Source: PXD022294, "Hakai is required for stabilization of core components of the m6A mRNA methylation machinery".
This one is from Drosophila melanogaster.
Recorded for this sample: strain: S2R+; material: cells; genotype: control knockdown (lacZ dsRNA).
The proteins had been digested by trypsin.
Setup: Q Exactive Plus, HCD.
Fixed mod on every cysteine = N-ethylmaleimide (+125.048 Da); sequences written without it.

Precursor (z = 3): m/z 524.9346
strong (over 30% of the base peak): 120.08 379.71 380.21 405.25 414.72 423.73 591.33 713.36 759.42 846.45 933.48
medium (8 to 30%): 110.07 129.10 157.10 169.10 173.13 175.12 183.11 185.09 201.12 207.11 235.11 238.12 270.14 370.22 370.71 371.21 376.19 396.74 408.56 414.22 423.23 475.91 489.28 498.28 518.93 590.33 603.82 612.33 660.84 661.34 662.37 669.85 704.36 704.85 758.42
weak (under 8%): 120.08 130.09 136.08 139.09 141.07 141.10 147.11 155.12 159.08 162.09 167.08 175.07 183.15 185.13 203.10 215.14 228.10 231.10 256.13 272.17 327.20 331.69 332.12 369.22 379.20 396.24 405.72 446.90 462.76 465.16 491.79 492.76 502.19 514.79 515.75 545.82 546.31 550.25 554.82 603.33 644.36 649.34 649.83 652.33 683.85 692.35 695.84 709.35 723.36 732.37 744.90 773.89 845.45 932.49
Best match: FSDDIADQRRPPR
How sure: 0.99
Lower-ranked matches: none in contention
PTMs: none
Calculated mass: 1571.7805 Da
Precursor error: +1.0 ppm
Share of listed intensity explained: 34%
Cleavages seen: 10 of 12
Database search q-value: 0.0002
Protein match: La-related protein 1 (larp, Q9VAW5)
Position in protein: 561-573
Organism: Drosophila melanogaster
Neutral mass: 1571.782 Da
Assigned peaks: 120.08 is imm. F; 175.12 is y1; 207.11 is a2; 235.11 is b2; 272.17 is y2; 332.12 is b3-H2O; 369.22 is y3; 396.74 is y6-NH3++; 405.25 is y6++; 408.56 is y10+++; 446.90 is y11+++; 462.76 is y7++; 465.16 is b4; 475.91 is y12+++; 489.28 is y8-H2O++; 498.28 is y8++; 518.93 is precursor-H2O+++; 545.82 is y9-H2O++; 546.31 is y9-NH3++; 554.82 is y9++; 603.33 is y10-H2O++; 603.82 is y10-NH3++; 612.33 is y10++; 660.84 is y11-H2O++; 661.34 is y11-NH3++; 669.85 is y11++; 704.36 is y12-H2O++; 704.85 is y12-NH3++; 713.36 is y12++